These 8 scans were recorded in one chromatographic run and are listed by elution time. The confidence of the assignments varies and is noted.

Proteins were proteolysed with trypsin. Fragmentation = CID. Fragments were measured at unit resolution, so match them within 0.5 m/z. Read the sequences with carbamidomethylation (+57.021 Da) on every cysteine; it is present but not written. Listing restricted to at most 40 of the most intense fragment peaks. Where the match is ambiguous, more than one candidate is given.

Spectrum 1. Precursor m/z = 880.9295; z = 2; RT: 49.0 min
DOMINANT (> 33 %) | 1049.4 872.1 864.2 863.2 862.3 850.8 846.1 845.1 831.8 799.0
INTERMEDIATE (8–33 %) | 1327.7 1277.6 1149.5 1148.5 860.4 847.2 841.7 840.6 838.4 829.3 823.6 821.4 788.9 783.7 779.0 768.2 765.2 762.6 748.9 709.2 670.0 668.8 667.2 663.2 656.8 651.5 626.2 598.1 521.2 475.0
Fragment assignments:
- y5, 521.2
- y7, 663.2
- y10, 1049.4
- y11, 1148.5
- b12, 1327.7
- b7-18, 823.6
- precursor-18(2+), 872.1
Likeliest peptide: LLEEQVEQEAASSAEK (prob. 90%)
Backbone bonds with an ion: 5 of 15
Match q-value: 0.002

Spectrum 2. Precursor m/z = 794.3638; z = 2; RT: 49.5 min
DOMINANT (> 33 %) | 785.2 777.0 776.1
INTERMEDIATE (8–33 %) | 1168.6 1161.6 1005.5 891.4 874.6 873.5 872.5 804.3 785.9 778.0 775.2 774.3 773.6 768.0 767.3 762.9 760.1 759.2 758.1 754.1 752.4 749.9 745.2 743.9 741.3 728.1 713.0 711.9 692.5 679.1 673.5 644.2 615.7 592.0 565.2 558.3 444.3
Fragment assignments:
- y4, 444.3
- y5, 558.3
- y6, 673.5
- y7, 804.3
- y8, 891.4
- y9, 1005.5
- y10, 1168.6
- y13(2+), 692.5
- b6-18, 565.2
- b8-17, 767.3
- precursor-18(2+), 785.2
Likeliest peptide: FGSGAYNSMDNGVLR (prob. 99%)
Backbone bonds with an ion: 8 of 14
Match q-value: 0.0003

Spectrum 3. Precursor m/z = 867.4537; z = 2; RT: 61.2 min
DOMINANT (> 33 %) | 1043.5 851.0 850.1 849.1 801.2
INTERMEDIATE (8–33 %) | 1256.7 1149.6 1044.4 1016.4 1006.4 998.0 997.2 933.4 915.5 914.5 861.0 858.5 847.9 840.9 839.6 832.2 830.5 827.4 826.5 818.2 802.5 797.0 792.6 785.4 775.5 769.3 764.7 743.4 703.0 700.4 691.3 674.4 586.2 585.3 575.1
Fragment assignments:
- y5, 585.3
- y6, 700.4
- y7, 801.2
- y8, 914.5
- y9, 1043.5
- y11, 1256.7
- y13(2+), 743.4
- b6, 691.3
- b8, 933.4
- b10, 1149.6
- b6-17, 674.4
- b9-18, 1016.4
- a9, 1006.4
- precursor-18(2+), 858.5
- y5 isotope, 586.2
- y9 isotope, 1044.4
Likeliest peptide: TFTQNVELTDPIISR (prob. 99%)
Backbone bonds with an ion: 7 of 14
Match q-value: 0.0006

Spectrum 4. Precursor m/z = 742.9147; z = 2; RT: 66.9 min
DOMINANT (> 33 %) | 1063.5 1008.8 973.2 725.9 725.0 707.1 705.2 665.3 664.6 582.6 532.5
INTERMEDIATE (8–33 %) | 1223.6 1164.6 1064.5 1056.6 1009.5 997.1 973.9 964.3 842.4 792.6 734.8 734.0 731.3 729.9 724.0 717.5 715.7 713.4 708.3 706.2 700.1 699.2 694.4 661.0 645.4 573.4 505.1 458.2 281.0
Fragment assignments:
- y4, 458.2
- y7, 713.4
- y8, 842.4
- y10, 1056.6
- b10-18, 1009.5
- b12-18, 1223.6
- precursor-18(2+), 734.0
Likeliest peptide: ESIVDVEGVVTLPK (prob. 90%)
Backbone bonds with an ion: 4 of 13
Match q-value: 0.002

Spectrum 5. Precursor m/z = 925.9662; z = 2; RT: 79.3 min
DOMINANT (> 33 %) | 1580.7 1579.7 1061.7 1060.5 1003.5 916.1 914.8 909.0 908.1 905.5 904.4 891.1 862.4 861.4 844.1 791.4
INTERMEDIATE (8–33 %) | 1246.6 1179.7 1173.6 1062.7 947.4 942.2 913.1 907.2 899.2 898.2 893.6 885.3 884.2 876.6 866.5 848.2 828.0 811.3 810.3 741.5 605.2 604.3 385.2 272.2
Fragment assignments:
- y2, 272.2
- y3, 385.2
- y6, 741.5
- y7, 904.4
- y8, 1003.5
- y9, 1060.5
- y10, 1173.6
- y15(2+), 862.4
- b8, 791.4
- b10, 947.4
- b15, 1579.7
- y7 isotope, 905.5
- b15 isotope, 1580.7
Likeliest peptide: AGDFDTALGVYNEIIPR (prob. 99%)
Backbone bonds with an ion: 8 of 16
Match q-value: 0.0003

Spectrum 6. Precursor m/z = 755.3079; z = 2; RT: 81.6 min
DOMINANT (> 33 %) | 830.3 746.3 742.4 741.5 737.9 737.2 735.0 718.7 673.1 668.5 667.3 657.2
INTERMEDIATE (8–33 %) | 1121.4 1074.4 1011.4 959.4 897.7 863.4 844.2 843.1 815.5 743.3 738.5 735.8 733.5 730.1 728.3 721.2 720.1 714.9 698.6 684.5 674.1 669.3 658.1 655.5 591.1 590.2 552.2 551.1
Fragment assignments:
- y4, 552.2
- y5, 667.3
- y6, 830.3
- y7, 959.4
- y8, 1074.4
- b4, 551.1
- b6, 843.1
- b8, 1121.4
- precursor-18(2+), 746.3
Likeliest peptide: (+42.01)-MDFDEYDYLEK (prob. 99%)
Backbone bonds with an ion: 6 of 10
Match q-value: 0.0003

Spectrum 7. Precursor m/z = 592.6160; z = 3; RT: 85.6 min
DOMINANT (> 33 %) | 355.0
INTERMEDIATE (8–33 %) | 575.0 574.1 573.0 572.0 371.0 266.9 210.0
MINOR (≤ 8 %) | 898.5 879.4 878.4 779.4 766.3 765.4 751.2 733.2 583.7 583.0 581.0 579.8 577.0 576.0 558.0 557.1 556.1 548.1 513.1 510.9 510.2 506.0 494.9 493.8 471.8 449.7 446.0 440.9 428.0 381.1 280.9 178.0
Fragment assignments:
- y6, 765.4
- y7, 878.4
- y8(2+), 513.1
- b4(2+), 210.0
- b7, 751.2
- b8, 898.5
- b8(2+), 449.7
- b7-18, 733.2
- y6 isotope, 766.3
- y7 isotope, 879.4
Likeliest peptide: AM(+15.99)SIMNSFINDIFEK (prob. 70%) / AMSIM(+15.99)NSFINDIFEK (prob. 20%)

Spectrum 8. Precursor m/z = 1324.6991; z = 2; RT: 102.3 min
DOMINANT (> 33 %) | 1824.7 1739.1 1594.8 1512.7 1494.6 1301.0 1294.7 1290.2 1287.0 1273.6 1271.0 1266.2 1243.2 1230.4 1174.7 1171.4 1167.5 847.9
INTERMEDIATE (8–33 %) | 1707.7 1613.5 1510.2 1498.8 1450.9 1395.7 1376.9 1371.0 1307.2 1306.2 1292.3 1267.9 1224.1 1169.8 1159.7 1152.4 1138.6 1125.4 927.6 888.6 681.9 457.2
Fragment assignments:
- y10, 1152.4
- y16, 1824.7
- b14, 1395.7
- y15-18, 1707.7
- y21-18(2+), 1138.6
Likeliest peptide: IAAVPSSVVVLTEETFDSVVLDETK (prob. 60%)